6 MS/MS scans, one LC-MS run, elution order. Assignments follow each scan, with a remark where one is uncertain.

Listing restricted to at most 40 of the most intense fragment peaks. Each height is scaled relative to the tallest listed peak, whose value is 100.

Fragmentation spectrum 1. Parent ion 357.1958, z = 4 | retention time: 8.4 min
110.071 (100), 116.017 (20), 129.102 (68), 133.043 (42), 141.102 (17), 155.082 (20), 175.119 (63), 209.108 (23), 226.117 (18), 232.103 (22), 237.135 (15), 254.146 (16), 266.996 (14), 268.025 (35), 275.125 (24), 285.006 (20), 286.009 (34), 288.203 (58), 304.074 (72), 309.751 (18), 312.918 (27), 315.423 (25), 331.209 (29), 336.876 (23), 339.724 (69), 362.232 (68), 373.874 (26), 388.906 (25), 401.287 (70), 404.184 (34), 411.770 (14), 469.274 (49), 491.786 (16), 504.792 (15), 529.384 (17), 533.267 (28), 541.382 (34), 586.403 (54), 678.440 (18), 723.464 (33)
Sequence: DKEAC[+57.0215]VHK[+57.0215]ILR - 0.45; alternatively DKEAC[+57.0215]VH[+57.0215]KILR - 0.30; alternatively other - 0.25
What each peak is (best match):
  110.071 Imm-H
  133.043 Imm-C(cam)
  175.119 y1
  226.117 b2-18
  288.203 y2
  362.232 y5^2
  401.287 y3
  411.770 y6^2
  491.786 y7^2
  586.403 y4
  723.464 y5

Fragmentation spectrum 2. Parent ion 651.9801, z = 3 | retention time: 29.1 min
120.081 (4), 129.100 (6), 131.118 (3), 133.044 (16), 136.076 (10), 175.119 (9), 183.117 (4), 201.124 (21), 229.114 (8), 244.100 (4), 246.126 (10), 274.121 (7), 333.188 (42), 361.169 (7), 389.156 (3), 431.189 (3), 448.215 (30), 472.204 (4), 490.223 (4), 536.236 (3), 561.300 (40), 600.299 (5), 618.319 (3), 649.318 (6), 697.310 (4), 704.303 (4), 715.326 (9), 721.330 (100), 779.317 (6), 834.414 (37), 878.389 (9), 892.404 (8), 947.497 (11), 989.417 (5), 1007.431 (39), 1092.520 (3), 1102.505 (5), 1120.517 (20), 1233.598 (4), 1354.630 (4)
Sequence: N[+0.9840]LNEKDYELLC[+57.0215]LDGTR - 0.98
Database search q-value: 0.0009
Order not fixed by the main ion series: N1-E4, G14-T15
What each peak is:
  133.044 Imm-C(cam)
  136.076 Imm-Y
  175.119 y1
  201.124 a2
  246.126 internal LC[+57.0215]-28
  274.121 internal LC[+57.0215]
  333.188 y3
  361.169 y6^2
  431.189 y4-17
  448.215 y4
  472.204 b4
  536.236 internal EKDY
  561.300 y5
  600.299 b5
  704.303 y6-17
  715.326 b6
  721.330 y6
  834.414 y7
  878.389 b7
  947.497 y8
  989.417 b8-18
  1007.431 b8
  1092.520 a9
  1102.505 b9-18
  1120.517 b9
  1233.598 b10
  1354.630 y11

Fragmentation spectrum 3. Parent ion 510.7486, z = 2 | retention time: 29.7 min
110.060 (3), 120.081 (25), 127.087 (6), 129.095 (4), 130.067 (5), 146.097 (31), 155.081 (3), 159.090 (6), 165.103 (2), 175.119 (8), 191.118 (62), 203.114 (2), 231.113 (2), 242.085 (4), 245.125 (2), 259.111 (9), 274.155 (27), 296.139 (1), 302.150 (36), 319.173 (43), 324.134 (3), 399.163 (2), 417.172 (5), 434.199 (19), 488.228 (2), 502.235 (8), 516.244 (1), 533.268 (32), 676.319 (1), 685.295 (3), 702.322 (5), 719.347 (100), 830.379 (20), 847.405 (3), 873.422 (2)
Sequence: [+26.0157]-FQWVDGSR - 0.90
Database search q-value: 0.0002
Order not fixed by the main ion series: G6-S7
What each peak is:
  120.081 Imm-F
  146.097 a1
  159.090 Imm-W
  175.119 y1
  245.125 y2-17
  274.155 a2
  302.150 b2
  319.173 y3
  417.172 y4-17
  434.199 y4
  488.228 b3
  502.235 prec-17^2
  516.244 y5-17
  533.268 y5
  685.295 b5-17
  702.322 b5
  719.347 y6
  830.379 y7-17
  847.405 y7

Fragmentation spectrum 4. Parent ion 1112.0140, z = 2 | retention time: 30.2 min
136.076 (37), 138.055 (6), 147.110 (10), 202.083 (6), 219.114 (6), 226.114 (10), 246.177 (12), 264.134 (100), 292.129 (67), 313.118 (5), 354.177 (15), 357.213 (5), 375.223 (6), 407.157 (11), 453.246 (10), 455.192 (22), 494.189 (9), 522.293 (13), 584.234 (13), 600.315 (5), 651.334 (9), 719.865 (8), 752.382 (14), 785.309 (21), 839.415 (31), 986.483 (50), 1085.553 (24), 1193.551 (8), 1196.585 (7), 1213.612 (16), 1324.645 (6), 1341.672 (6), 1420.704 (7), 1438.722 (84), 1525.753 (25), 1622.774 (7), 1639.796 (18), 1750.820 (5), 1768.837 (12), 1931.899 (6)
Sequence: [+57.0215]-AYYENSPQQVFSTEFEVK - 0.75; alternatively other - 0.25
What each peak is:
  136.076 Imm-Y
  147.110 y1
  202.083 internal NS
  264.134 a2
  292.129 b2
  354.177 internal PQQ
  357.213 y3-18
  375.223 y3
  407.157 internal YEN
  453.246 internal PQQV
  455.192 b3
  494.189 internal YENS
  522.293 y4
  584.234 b4
  600.315 internal PQQVF
  651.334 y5
  719.865 y12^2
  752.382 y6
  785.309 b6
  839.415 y7
  986.483 y8
  1085.553 y9
  1196.585 y10-17
  1213.612 y10
  1324.645 y11-17
  1341.672 y11
  1420.704 y12-18
  1438.722 y12
  1525.753 y13
  1622.774 y14-17
  1639.796 y14
  1750.820 y15-18
  1768.837 y15
  1931.899 y16

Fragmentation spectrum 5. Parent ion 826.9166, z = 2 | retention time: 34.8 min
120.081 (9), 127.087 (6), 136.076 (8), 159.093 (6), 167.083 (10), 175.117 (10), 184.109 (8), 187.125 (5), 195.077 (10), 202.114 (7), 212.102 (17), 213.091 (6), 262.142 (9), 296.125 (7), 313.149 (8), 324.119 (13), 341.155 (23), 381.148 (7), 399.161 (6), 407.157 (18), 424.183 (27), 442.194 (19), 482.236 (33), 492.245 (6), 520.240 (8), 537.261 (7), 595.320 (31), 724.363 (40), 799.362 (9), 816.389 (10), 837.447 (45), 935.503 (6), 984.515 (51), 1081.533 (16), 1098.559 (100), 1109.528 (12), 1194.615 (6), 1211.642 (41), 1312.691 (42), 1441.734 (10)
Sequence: [+26.0157]-QGETLNFLEIGYSR - 0.70; alternatively other - 0.30
What each peak is:
  120.081 Imm-F
  127.087 a1
  136.076 Imm-Y
  175.117 y1
  184.109 a2
  195.077 b2-17
  212.102 b2
  313.149 a3
  324.119 b3-17
  424.183 b4-18
  442.194 b4
  482.236 y4
  595.320 y5
  724.363 y6
  799.362 b7-17
  816.389 b7
  837.447 y7
  984.515 y8
  1081.533 y9-17
  1098.559 y9
  1194.615 y10-17
  1211.642 y10
  1312.691 y11
  1441.734 y12

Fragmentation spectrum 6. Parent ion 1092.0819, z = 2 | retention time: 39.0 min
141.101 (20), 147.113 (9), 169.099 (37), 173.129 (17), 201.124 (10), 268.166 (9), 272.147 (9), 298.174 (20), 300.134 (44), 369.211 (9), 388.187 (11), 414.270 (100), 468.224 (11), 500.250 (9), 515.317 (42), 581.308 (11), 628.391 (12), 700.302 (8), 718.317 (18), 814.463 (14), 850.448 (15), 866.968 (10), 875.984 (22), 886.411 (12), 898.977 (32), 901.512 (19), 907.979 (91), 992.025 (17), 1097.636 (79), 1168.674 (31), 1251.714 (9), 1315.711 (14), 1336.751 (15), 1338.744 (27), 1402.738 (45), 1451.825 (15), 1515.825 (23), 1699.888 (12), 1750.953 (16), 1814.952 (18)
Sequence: SLPAPW[+15.9949]LSM[+15.9949]APVSWITPGLK - 0.70; alternatively other - 0.30
What each peak is:
  141.101 internal PA-28
  147.113 y1
  169.099 internal PA
  173.129 a2
  201.124 b2
  268.166 internal APV
  298.174 b3
  300.134 internal PW[+15.9949]
  369.211 b4
  414.270 y4
  468.224 internal PAPW[+15.9949]
  500.250 internal PW[+15.9949]LS
  515.317 y5
  581.308 internal PAPW[+15.9949]L
  850.448 b8-18
  875.984 y16-64^2
  898.977 y16-18^2
  901.512 y8
  907.979 y16^2
  992.025 y18^2
  1097.636 y10
  1168.674 y11
  1251.714 y12-64
  1315.711 y12
  1338.744 y13-64
  1402.738 y13
  1451.825 y14-64
  1515.825 y14
  1699.888 y15-18
  1750.953 y16-64
  1814.952 y16

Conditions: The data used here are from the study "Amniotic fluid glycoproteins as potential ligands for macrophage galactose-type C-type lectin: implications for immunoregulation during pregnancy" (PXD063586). The sample comes from Homo sapiens. Proteins were digested with trypsin. Run on Orbitrap Exploris 480.